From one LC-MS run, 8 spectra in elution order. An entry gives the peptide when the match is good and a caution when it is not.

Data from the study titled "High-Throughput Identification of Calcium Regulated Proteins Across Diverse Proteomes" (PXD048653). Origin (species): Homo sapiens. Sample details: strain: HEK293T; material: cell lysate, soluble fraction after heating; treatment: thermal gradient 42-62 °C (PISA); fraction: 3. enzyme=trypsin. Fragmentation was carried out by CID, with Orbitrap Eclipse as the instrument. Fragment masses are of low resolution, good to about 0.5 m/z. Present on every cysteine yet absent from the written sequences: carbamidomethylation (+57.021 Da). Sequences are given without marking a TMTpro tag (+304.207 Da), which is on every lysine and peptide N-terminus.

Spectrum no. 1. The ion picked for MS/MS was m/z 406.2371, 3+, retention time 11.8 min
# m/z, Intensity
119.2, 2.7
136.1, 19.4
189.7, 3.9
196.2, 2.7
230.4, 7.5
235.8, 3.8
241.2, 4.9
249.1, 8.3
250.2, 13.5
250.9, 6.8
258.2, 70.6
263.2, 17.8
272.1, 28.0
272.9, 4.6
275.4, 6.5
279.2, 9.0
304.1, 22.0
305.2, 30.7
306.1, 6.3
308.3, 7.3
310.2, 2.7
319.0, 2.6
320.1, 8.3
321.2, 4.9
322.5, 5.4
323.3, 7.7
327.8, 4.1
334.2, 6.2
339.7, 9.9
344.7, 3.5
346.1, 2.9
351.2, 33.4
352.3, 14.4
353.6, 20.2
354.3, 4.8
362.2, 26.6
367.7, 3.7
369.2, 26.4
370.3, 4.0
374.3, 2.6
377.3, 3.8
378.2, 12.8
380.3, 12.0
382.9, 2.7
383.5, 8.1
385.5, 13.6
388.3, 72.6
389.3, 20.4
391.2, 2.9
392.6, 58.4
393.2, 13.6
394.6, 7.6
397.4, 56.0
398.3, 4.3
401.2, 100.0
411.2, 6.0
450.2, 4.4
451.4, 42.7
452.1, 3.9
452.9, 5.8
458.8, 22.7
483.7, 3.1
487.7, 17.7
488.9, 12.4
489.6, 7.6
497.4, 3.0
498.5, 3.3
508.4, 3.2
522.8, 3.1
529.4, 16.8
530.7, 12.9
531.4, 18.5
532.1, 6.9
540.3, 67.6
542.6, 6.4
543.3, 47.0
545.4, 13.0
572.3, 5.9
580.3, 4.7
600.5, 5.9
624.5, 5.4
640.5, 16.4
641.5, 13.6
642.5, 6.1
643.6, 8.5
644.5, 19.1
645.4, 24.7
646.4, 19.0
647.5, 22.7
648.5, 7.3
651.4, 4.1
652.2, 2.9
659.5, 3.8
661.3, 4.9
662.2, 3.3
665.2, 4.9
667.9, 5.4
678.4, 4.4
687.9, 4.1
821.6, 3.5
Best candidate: unknown

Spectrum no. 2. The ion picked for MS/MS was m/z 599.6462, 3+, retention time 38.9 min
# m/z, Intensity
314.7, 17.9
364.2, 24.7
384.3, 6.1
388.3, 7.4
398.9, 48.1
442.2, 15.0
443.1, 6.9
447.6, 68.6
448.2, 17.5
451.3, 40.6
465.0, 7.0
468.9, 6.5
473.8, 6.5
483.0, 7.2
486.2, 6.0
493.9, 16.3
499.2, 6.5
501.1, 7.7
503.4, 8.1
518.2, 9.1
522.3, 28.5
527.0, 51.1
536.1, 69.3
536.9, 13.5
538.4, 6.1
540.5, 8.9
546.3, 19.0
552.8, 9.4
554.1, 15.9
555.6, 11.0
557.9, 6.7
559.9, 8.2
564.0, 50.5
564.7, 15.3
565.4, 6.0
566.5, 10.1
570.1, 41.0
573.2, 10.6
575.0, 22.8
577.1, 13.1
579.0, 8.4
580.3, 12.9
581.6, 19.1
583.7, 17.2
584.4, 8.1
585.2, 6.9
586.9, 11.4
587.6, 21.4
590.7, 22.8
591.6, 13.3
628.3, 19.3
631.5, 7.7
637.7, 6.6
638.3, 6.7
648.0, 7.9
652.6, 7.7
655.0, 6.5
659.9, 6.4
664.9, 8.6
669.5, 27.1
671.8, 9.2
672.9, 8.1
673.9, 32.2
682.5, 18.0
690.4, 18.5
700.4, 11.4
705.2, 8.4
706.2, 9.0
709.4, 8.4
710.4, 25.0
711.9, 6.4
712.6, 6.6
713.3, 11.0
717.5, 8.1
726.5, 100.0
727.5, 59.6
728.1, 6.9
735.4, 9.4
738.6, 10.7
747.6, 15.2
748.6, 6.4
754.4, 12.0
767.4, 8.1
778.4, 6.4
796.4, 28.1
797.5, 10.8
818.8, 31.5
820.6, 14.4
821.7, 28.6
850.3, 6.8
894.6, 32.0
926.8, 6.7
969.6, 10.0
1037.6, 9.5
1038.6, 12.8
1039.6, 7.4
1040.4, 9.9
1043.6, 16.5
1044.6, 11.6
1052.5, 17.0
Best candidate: not identified

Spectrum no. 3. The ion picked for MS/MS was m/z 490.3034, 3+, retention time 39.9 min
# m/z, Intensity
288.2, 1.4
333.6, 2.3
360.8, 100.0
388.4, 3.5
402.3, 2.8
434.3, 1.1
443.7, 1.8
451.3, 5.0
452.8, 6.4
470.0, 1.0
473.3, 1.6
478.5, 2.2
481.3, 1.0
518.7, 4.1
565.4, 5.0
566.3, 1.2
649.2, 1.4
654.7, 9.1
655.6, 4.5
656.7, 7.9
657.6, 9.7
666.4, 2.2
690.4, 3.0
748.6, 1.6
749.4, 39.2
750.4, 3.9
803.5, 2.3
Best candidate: not identified

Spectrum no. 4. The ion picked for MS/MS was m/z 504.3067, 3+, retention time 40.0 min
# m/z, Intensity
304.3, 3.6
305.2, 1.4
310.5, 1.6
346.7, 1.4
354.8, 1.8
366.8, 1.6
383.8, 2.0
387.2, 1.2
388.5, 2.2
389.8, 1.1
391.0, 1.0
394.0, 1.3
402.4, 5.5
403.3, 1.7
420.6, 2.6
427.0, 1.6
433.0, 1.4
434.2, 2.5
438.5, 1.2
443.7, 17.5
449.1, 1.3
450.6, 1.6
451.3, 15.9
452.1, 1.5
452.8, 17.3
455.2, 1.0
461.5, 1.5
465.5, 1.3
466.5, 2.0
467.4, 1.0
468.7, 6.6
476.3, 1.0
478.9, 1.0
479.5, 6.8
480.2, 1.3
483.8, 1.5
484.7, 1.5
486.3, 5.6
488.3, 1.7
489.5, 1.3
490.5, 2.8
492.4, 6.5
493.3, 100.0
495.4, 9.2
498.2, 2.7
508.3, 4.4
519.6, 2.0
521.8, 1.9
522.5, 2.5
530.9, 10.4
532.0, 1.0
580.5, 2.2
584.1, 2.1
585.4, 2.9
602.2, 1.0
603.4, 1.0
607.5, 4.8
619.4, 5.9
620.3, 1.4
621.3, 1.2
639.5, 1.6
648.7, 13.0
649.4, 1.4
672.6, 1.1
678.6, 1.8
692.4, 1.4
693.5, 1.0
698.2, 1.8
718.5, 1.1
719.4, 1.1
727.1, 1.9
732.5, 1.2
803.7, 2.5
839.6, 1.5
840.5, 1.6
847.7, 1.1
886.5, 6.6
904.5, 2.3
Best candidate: LGQEATVGK - 90%
Chemical formula: C54[13C]14H117N13[15N]4O20 | Matched intensity: 57% | Stretches of unproven order: L1-A5
Fragment ions: 451.3 y1, 508.3 y2, 607.5 y3, 304.3 y3++, 402.4 b5++, 904.5 b6, 452.8 b6++, 530.9 b8++, 585.4 b3-H2O, 886.5 b6-H2O, 443.7 b6-H2O++, 493.3 b7-H2O++

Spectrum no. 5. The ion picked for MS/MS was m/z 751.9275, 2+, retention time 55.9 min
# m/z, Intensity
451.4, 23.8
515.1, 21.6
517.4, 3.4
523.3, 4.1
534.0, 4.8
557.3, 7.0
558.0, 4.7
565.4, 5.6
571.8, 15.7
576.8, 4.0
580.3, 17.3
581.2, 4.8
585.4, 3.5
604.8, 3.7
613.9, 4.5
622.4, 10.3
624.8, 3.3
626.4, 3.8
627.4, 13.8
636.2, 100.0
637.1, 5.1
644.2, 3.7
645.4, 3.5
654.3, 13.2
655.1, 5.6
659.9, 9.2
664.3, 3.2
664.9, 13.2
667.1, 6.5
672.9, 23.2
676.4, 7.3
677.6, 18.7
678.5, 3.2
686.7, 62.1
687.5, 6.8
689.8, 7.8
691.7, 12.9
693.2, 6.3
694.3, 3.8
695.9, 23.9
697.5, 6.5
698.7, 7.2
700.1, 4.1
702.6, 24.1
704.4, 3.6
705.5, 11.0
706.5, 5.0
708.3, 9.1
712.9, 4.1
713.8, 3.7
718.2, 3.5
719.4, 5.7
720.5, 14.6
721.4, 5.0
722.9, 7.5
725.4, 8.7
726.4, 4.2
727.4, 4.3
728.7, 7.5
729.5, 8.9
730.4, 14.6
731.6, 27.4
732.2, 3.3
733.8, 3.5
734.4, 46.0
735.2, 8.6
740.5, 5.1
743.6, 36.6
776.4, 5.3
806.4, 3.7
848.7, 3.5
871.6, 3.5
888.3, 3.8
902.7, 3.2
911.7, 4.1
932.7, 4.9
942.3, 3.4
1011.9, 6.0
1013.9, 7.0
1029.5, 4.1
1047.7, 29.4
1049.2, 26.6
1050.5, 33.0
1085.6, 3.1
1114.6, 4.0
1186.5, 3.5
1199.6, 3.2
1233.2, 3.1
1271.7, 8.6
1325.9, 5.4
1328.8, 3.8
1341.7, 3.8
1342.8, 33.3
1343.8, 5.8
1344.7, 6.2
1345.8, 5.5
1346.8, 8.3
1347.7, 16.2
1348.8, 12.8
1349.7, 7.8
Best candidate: unassigned

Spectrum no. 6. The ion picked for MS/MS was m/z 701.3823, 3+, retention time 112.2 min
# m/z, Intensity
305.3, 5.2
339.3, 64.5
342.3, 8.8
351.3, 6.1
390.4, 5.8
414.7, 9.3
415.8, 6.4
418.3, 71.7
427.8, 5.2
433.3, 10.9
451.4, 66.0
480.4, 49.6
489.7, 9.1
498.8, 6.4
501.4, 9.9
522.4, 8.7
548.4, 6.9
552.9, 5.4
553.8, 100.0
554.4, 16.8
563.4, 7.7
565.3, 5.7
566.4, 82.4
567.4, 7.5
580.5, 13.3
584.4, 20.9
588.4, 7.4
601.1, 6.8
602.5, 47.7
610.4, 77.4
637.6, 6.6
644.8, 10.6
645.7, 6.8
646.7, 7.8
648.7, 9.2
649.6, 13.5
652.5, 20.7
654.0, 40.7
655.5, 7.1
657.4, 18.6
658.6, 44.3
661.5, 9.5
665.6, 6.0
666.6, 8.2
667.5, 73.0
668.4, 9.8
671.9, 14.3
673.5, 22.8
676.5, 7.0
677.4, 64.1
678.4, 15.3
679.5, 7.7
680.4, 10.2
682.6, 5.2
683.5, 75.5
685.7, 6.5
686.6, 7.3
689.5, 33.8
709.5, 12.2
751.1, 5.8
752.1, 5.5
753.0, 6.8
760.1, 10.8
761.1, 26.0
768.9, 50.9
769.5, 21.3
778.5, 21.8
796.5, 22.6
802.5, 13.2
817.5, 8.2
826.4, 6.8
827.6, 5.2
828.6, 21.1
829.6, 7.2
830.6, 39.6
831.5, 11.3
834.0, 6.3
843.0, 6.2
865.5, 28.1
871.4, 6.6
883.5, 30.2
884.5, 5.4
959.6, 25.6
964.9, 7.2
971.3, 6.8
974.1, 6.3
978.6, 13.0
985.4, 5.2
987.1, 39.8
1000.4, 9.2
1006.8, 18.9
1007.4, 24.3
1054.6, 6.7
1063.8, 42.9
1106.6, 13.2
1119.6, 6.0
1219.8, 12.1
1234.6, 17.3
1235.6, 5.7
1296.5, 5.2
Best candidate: IPPSEMFLSETDK - 98%
Chemical formula: C82[13C]14H154N16[15N]4O29S | Matched intensity: 46% | Stretches of unproven order: P2-E5
Fragment ions: 451.4 y1, 566.4 y2, 667.5 y3, 796.5 y4, 883.5 y5, 498.8 y6++, 843.0 y12++, 418.3 b1, 828.6 b5, 959.6 b6, 480.4 b6++, 1106.6 b7, 553.8 b7++, 1219.8 b8, 610.4 b8++, 654.0 b9++, 768.9 b11++, 548.4 y2-H2O, 778.5 y4-H2O, 865.5 y5-H2O, 978.6 y6-H2O, 709.5 b10-H2O++, 760.1 b11-H2O++, 817.5 b12-H2O++, 390.4 a1, 584.4 a3, 567.4 y2 13C, 668.4 y3 13C, 829.6 b5 13C, 884.5 y5 13C

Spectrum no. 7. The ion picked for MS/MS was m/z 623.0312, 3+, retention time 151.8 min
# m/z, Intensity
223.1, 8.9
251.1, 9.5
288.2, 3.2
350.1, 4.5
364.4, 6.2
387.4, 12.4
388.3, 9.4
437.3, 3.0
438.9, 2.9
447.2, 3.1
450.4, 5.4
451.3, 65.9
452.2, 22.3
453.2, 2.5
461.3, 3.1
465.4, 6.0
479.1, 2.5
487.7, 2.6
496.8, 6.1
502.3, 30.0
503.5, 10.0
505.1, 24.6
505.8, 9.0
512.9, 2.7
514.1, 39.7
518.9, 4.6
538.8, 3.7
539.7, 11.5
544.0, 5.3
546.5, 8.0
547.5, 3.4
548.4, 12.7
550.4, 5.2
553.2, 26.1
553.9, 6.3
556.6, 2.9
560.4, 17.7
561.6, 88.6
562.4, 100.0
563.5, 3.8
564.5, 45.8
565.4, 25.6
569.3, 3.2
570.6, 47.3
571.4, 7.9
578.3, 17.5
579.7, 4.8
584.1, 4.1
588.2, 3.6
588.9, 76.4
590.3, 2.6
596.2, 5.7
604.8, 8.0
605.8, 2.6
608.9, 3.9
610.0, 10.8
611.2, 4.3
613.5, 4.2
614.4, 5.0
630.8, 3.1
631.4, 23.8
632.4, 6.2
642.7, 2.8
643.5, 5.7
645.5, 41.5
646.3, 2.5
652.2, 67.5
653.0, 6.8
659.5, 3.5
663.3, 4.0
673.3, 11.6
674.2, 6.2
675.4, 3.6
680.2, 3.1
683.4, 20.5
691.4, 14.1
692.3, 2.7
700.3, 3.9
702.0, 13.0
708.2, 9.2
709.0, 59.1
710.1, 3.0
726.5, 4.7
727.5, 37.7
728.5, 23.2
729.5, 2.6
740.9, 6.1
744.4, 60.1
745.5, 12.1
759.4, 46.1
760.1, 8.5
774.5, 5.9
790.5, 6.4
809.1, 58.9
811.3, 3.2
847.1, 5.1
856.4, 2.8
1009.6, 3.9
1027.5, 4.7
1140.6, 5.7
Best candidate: not identified

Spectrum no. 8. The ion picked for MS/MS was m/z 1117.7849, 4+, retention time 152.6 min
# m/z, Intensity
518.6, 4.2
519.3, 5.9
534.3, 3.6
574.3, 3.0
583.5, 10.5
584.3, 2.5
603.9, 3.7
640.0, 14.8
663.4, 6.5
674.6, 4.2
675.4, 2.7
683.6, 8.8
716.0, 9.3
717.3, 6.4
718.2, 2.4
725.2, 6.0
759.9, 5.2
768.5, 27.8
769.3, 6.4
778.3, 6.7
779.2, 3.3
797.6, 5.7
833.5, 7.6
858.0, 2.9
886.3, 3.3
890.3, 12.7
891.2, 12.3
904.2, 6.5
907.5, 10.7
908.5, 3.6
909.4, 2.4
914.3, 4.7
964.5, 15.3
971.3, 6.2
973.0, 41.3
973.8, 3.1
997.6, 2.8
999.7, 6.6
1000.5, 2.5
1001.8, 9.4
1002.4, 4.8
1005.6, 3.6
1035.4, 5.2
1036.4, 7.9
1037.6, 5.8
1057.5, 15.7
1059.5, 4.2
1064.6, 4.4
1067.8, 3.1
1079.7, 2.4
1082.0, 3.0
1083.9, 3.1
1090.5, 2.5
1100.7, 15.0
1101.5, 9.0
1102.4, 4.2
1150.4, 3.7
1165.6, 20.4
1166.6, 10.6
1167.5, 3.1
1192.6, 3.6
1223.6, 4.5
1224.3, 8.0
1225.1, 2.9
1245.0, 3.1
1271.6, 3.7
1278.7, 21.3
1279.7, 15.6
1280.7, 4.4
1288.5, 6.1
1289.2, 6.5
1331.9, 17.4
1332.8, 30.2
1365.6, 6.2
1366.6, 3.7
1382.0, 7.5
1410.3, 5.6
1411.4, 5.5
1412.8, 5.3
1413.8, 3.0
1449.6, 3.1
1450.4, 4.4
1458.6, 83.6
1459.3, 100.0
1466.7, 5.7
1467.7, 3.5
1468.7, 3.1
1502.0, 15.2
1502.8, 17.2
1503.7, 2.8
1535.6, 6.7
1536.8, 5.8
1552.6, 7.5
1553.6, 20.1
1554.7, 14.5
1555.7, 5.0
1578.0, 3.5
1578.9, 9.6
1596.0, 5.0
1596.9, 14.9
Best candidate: TQEDEEEISTSPGVSEFVSDAFDACNLNQEDLRK - 99%
Chemical formula: C176[13C]14H297N45[15N]4O72S | Matched intensity: 39% | Stretches of unproven order: T1-Q2, D4-E5, P12-V14, S15-V18, S19-A21, F22-Q29, E30-K34
Fragment ions: 964.5 y5, 1100.7 y16++, 1331.9 y20++, 1458.6 y23++, 973.0 y23+++, 1502.0 y24++, 1001.8 y24+++, 534.3 b2, 663.4 b3, 907.5 b5, 1036.4 b6, 1165.6 b7, 583.5 b7++, 1278.7 b8, 640.0 b8++, 1365.6 b9, 683.6 b9++, 1466.7 b10, 1271.6 b21++, 908.5 b5 13C, 1037.6 b6 13C, 1166.6 b7 13C, 1279.7 b8 13C, 1366.6 b9 13C, 1467.7 b10 13C